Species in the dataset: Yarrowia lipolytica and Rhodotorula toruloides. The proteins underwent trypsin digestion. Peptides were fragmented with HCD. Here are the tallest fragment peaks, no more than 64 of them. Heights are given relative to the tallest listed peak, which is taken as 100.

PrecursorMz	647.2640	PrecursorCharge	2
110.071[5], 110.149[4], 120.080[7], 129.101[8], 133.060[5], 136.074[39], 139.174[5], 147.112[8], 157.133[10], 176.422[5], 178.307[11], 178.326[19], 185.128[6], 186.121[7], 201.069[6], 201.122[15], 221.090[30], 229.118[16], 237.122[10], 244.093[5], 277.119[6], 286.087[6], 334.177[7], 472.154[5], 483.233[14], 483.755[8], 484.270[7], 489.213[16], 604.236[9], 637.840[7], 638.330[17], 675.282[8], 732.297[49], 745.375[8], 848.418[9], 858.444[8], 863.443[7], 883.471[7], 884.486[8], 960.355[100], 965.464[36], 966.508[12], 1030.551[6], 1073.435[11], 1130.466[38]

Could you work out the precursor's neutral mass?
It is 1292.513 Da, since (m/z − 1.00728) × 2 gives that value.

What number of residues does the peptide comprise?
11 residues.

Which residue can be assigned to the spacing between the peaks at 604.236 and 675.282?
A residue mass of 71.037, that of alanine (A), matches the observed gap of 71.046.

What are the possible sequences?
1) YGIC(+125.05)GAN(+0.98)GC(+125.05)GK (confidence 0.99)

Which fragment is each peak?
y1-H2O 129.101 | imm. Y 136.074 | y1 147.112 | b2 221.090 | internal GAN(+0.98) 244.093 | internal C(+125.05)G 286.087 | b3 334.177 | y4 489.213 | y5 604.236 | y6 675.282 | y7 732.297 | y8 960.355 | y9 1073.435 | y10 1130.466

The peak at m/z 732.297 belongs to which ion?
The annotation at m/z 732.297 is y7, which stands for the last 7 residues (GANGCGK), charge 1+.